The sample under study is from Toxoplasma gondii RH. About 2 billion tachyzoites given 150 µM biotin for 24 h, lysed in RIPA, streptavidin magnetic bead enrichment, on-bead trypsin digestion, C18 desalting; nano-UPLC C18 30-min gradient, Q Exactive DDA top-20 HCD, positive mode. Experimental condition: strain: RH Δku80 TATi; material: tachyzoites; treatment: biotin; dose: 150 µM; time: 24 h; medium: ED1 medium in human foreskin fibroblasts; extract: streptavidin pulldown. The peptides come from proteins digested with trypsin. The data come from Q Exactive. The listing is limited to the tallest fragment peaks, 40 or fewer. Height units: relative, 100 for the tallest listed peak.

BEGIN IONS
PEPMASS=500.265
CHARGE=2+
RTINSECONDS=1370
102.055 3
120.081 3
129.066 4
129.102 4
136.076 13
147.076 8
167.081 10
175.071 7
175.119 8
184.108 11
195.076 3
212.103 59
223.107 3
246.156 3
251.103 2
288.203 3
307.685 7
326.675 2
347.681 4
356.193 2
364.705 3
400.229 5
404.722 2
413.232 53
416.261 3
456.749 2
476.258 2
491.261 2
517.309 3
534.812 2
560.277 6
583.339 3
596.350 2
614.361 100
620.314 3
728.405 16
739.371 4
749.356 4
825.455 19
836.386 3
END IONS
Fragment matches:
175.119,y(1) +R
288.203,y(2) +L
416.261,y(3) +Q
517.309,y(4) +T
614.361,y(5) +P
307.685,y(5)++
728.405,y(6) +N
364.705,y(6)++
825.455,y(7) +P
413.232,y(7)++
456.749,y(8)++ +S
175.071,b(2) +SS
596.350,y(5)-H2O
356.193,y(6)-NH3++
404.722,y(7)-NH3++
147.076,a(2)
491.261,precursor-H2O++
184.108,int. PN-CO
212.103,int. PN
Sequence: SSPNPTQLR, 99%
Molecular formula: C41H70N14O15 | Bond coverage: 8 of 8 | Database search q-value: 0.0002 | Residues whose order the peaks leave open: none